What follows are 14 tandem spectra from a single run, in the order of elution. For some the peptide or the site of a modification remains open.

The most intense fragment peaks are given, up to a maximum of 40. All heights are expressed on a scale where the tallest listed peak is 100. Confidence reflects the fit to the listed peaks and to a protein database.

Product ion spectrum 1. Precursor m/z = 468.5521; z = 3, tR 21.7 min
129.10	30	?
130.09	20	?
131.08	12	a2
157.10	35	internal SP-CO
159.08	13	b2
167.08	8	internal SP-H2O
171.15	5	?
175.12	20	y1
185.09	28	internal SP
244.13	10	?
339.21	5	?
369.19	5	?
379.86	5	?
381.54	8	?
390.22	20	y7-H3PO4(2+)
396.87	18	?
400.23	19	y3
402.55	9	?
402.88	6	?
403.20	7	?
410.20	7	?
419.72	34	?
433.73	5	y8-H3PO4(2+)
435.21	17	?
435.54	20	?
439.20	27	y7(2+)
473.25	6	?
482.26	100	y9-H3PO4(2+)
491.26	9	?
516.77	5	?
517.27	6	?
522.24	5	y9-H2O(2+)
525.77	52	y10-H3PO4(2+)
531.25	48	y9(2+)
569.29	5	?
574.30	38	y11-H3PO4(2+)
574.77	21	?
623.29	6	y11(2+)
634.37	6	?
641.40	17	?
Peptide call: ASPSPSPGRS[+79.9663]PQR (0.99)
Calculated monoisotopic mass: 1402.6354 Da; Precursor error: -0.7 ppm; From protein: Protein ELYS (AHCTF1, Q8WYP5); Measured neutral mass: 1402.634 Da; Order not fixed by the main ion series: A1-S2, P3-S4, P5-S6, P7-S10, P11-Q12

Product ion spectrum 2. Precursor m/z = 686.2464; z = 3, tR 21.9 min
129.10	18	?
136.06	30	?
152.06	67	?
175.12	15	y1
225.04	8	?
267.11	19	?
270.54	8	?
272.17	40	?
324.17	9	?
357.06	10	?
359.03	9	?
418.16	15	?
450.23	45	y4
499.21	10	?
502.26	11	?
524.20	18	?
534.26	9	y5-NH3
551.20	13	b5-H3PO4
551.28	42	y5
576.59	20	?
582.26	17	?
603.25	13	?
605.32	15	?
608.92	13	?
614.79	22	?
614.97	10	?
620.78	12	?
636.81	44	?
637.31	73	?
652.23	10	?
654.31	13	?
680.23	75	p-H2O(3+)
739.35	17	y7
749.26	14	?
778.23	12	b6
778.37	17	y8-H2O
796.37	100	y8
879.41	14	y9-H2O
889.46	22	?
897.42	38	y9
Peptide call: S[+79.9663]RTGS[+79.9663]ES[+79.9663]SQTGTSTTSSR (0.40); SRT[+79.9663]GS[+79.9663]ES[+79.9663]SQTGTSTTSSR (0.15); S[+79.9663]RT[+79.9663]GSES[+79.9663]SQTGTSTTSSR (0.15); S[+79.9663]RT[+79.9663]GSESS[+79.9663]QTGTSTTSSR (0.15)
From protein: Eukaryotic translation initiation factor 4B (EIF4B, P23588); Measured neutral mass: 2055.717 Da

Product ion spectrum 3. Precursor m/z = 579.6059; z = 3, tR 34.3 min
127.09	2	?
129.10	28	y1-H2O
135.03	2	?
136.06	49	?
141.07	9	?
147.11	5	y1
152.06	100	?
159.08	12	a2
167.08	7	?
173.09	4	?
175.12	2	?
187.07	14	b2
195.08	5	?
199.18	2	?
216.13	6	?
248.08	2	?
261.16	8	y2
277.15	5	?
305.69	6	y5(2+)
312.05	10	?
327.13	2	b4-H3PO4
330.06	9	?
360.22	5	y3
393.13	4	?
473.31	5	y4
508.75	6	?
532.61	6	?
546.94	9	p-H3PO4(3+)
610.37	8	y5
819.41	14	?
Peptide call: GEAS[+79.9663]KSQEMVHLVNK (0.70); GEASKS[+79.9663]QEMVHLVNK (0.25)
From protein: CD44 antigen (CD44, P16070); Measured neutral mass: 1735.796 Da

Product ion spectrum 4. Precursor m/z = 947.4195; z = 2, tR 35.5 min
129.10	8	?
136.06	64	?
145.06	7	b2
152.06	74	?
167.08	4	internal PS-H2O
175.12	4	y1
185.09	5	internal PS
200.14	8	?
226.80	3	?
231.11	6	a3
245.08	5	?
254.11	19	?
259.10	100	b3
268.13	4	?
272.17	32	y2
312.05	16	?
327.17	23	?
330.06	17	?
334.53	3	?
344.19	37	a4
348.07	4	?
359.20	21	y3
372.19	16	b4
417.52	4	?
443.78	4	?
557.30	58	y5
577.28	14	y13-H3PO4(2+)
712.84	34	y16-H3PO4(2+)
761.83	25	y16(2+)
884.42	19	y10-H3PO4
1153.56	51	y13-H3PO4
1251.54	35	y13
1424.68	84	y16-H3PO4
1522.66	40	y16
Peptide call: SGNIPSSPTASGGGS[+79.9663]PTSPR (0.70); SGNIPSSPTAS[+79.9663]GGGSPTSPR (0.15)
From protein: Bridging integrator 2 (BIN2, Q9UBW5); Measured neutral mass: 1892.824 Da

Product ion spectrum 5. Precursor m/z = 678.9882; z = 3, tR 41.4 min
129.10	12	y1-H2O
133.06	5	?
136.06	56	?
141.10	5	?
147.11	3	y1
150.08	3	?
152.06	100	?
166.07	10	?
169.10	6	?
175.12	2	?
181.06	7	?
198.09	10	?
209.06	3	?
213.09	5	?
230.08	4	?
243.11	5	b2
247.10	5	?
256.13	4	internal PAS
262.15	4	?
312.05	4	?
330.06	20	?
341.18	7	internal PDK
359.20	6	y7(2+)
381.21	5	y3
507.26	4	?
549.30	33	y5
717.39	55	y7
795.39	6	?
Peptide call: QNPDKPS[+79.9663]PSTSVPAPASFK (0.55); QNPDKPSPSTS[+79.9663]VPAPASFK (0.15); QNPDKPSPS[+79.9663]TSVPAPASFK (0.10); QNPDKPSPST[+79.9663]SVPAPASFK (0.05)
From protein: E3 SUMO-protein ligase RanBP2 (RANBP2, P49792); Measured neutral mass: 2033.943 Da

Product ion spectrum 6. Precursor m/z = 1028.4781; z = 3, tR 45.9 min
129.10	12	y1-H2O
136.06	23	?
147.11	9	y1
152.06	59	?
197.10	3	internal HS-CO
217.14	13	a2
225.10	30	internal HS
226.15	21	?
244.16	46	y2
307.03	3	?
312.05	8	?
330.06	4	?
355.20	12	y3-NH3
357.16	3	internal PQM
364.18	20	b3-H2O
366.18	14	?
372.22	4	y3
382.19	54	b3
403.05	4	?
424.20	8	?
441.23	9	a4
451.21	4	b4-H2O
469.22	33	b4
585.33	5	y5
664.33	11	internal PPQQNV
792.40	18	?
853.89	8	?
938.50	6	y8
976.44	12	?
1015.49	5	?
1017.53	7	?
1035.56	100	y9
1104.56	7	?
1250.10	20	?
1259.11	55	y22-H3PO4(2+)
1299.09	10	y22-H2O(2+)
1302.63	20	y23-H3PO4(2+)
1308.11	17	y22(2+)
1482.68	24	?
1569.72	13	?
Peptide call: MIHSPQMSQFQSLTHQS[+79.9663]PPQQNVQPK (0.85)
Calculated monoisotopic mass: 3082.4154 Da; Precursor error: -1.0 ppm; From protein: Bromodomain-containing protein 4 (BRD4, O60885); Measured neutral mass: 3082.412 Da; Order not fixed by the main ion series: M1-H3, P5-S17, P19-Q21, N22-V23

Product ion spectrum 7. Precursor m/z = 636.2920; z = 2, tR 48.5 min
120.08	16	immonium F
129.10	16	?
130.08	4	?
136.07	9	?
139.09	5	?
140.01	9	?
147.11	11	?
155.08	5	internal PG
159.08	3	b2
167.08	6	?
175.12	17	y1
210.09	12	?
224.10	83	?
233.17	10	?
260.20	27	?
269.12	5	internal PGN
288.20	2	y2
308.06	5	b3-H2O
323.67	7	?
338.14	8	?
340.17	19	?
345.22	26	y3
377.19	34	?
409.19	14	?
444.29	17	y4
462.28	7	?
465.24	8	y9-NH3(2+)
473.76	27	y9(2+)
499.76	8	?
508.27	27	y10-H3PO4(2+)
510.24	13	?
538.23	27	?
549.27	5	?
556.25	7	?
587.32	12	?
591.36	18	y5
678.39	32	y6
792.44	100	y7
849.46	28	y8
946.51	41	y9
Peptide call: ASS[+79.9663]PGNSFVGLR (0.98)
Calculated monoisotopic mass: 1270.5707 Da; Precursor error: -1.0 ppm; From protein: TP53-binding protein 1 (TP53BP1, Q12888); Measured neutral mass: 1270.569 Da; Order not fixed by the main ion series: A1-S2

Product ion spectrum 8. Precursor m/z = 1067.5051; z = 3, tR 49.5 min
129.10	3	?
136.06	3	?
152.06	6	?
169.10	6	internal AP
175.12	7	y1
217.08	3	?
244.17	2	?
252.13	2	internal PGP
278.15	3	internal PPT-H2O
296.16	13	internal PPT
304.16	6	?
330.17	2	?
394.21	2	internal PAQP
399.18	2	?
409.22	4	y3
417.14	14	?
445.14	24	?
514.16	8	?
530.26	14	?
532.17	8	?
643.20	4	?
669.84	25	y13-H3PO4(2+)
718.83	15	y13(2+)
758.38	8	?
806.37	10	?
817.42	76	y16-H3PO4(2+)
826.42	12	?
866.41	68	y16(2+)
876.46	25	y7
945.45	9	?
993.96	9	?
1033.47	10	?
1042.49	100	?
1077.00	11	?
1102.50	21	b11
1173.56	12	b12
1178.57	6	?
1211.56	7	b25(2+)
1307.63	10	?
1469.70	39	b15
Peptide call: AAVPTSHPPEDAPAQPPTPGPAAS[+79.9663]PEQLSFR (0.90)
Calculated monoisotopic mass: 3199.4976 Da; Precursor error: -1.3 ppm; From protein: Protein scribble homolog (SCRIB, Q14160); Measured neutral mass: 3199.493 Da; Order not fixed by the main ion series: A1-D11, P13-Q15, P16-T18, P19-S24, E26-L28, S29-F30

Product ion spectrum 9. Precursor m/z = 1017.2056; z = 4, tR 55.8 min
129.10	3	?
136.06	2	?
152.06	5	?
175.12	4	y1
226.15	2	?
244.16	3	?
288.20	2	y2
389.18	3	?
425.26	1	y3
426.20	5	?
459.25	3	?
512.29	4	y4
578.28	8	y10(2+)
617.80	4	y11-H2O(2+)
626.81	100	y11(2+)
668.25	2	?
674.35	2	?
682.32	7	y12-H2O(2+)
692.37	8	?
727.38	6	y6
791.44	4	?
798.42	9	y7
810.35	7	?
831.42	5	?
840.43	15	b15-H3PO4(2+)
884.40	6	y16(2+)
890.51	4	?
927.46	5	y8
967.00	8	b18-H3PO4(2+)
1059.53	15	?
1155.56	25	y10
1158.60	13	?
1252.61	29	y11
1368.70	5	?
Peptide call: NS[+79.9663]PVTKT[+79.9663]PPRDLPTIPGVTS[+79.9663]PSSDEPPMEASQSHLR (0.55); NS[+79.9663]PVT[+79.9663]KTPPRDLPTIPGVTS[+79.9663]PSSDEPPMEASQSHLR (0.10); NS[+79.9663]PVTKTPPRDLPT[+79.9663]IPGVTS[+79.9663]PSSDEPPMEASQSHLR (0.05)
Measured neutral mass: 4064.793 Da

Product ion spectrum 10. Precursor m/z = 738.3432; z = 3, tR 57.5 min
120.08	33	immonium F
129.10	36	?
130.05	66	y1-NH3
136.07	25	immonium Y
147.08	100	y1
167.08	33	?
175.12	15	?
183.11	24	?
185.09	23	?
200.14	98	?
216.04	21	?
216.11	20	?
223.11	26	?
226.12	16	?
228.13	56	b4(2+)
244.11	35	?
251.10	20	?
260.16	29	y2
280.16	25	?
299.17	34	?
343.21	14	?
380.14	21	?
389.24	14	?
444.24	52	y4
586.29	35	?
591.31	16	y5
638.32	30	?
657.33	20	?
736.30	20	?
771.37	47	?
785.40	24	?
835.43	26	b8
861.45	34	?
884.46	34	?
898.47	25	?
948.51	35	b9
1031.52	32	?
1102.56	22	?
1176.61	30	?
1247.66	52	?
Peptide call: KTPQGPPEIYS[+79.9663]DTQFPSLQ (0.45); KTPQGPPEIY[+79.9663]SDTQFPSLQ (0.30); KTPQGPPEIYSDT[+79.9663]QFPSLQ (0.10)
From protein: Protein CDV3 homolog (CDV3, Q9UKY7); Measured neutral mass: 2212.008 Da

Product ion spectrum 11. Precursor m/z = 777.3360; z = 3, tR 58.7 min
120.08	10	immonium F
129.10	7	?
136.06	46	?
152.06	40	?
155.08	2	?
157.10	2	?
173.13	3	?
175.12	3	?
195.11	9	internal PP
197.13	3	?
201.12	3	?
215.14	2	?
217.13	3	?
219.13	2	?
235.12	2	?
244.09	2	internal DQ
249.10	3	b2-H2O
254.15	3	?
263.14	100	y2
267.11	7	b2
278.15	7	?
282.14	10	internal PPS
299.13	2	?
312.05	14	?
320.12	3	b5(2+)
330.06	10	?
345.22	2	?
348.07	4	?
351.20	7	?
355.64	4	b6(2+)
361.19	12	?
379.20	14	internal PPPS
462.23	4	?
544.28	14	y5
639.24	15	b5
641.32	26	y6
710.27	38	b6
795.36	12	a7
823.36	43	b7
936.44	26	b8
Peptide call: HEDEQALLDQNSQT[+79.9663]PPPSPF (0.60); HEDEQALLDQNS[+79.9663]QTPPPSPF (0.30)
From protein: E3 ubiquitin-protein ligase MYCBP2 (MYCBP2, O75592); Measured neutral mass: 2328.986 Da

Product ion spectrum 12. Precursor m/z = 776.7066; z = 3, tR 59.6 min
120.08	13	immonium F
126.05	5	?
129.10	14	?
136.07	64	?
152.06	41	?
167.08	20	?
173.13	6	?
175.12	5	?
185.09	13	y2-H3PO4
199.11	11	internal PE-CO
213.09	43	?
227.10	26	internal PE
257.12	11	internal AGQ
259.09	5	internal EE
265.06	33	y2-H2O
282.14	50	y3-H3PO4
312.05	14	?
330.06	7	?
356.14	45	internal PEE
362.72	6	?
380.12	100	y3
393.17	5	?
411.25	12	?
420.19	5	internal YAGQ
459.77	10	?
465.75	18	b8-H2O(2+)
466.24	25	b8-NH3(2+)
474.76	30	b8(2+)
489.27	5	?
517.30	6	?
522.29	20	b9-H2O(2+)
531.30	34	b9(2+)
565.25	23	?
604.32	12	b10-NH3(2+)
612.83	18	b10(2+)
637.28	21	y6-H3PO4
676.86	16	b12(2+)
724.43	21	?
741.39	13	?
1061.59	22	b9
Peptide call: QFLHHTLALYAGQLPEEPS[+79.9663]P (0.90)
Calculated monoisotopic mass: 2327.0987 Da; Precursor error: -0.3 ppm; From protein: Tyrosine-protein phosphatase non-receptor type 7 (PTPN7, P35236); Measured neutral mass: 2327.098 Da; Order not fixed by the main ion series: Q1-A8, A11-G12, Q13-E17, P18-P20

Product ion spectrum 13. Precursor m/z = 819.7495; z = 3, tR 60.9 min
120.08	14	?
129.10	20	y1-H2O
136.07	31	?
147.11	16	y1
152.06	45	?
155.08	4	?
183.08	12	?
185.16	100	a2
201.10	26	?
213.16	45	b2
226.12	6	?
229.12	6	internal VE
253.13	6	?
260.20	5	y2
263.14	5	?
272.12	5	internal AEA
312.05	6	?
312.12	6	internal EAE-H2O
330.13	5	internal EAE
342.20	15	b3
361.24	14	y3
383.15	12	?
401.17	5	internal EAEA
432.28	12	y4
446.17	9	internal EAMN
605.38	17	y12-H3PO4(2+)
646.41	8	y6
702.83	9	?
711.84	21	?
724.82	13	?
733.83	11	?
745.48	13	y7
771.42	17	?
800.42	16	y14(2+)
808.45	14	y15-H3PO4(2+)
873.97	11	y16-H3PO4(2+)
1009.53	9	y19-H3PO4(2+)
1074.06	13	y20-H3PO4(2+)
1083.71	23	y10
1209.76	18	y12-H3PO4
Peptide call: IVEAEAMNYEGS[+79.9663]PIKVTLATLK (0.99)
Calculated monoisotopic mass: 2456.2274 Da; Precursor error: -0.3 ppm; From protein: Nucleophosmin (NPM1, P06748); Measured neutral mass: 2456.227 Da; Order not fixed by the main ion series: I1-V2, A4-N8, Y9-S12, P13-K15, T17-L18

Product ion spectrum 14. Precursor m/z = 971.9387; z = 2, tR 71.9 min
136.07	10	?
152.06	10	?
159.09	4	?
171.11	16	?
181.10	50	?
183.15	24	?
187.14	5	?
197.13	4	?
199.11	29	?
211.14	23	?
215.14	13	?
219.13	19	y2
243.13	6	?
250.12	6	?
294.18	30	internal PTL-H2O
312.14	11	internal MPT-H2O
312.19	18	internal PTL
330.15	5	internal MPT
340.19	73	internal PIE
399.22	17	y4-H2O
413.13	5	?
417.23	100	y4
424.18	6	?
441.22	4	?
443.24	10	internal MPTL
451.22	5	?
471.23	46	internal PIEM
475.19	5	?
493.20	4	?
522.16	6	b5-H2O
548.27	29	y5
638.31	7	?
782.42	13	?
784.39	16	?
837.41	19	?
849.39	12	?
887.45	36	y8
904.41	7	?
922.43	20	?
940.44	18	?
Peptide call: SSS[+79.9663]PTSSLTQPIEMPTLS (0.25); SSSPTSSLT[+79.9663]QPIEMPTLS (0.10); SS[+79.9663]SPTSSLTQPIEMPTLS (0.05); SSSPTSS[+79.9663]LTQPIEMPTLS (0.05)
Measured neutral mass: 1941.863 Da

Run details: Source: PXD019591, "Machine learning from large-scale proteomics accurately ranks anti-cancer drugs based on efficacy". The material is from Homo sapiens. Experimental condition: material: cancer cell line. Proteolysis was carried out with trypsin. Which instrument? Q Exactive Plus.